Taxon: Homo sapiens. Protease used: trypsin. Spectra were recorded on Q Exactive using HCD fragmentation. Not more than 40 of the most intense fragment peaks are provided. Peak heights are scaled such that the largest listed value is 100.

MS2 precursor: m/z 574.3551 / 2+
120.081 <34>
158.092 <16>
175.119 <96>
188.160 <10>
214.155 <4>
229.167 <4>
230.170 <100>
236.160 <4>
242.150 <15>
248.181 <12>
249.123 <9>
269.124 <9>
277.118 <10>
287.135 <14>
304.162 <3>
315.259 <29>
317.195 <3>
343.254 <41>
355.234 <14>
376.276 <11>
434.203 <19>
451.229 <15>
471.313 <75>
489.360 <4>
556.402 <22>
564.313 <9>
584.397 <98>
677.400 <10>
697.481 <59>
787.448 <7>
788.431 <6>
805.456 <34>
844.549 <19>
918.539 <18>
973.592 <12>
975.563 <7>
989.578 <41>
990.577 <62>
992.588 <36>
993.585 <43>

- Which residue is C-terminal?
  Arginine, written R.

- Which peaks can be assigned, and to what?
  m/z 175.119: y1 +R
m/z 304.162: y2 +E
m/z 451.229: y3 +F
m/z 564.313: y4 +I
m/z 677.400: y5 +L
m/z 805.456: y6 +Q
m/z 343.254: b1 +[TMT6plex]-I
m/z 471.313: b2 +Q
m/z 584.397: b3 +L
m/z 697.481: b4 +I
m/z 844.549: b5 +F
m/z 973.592: b6 +E
m/z 158.092: y1-NH3
m/z 287.135: y2-NH3
m/z 434.203: y3-NH3
m/z 787.448: y6-H2O
m/z 788.431: y6-NH3
m/z 315.259: a1
m/z 556.402: a3
m/z 214.155: internal QL-CO
m/z 242.150: internal QL
m/z 249.123: internal FE-CO
m/z 277.118: internal FE
m/z 355.234: internal QLI
m/z 120.081: immonium F
m/z 230.170: intact tag

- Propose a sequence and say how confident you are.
  [TMT6plex]-IQLIFER (prob. 99%)

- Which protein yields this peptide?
  Spliceosome associated factor 3, U4/U6 recycling protein (SART3, Q15020), residues 329 to 335.

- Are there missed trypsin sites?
  No missed cleavages.

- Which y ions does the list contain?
  y1, y2, y3, y4, y5 and y6.

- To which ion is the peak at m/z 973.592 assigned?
  m/z 973.592: b6, the first 6 residues (IQLIFE), charge 1+.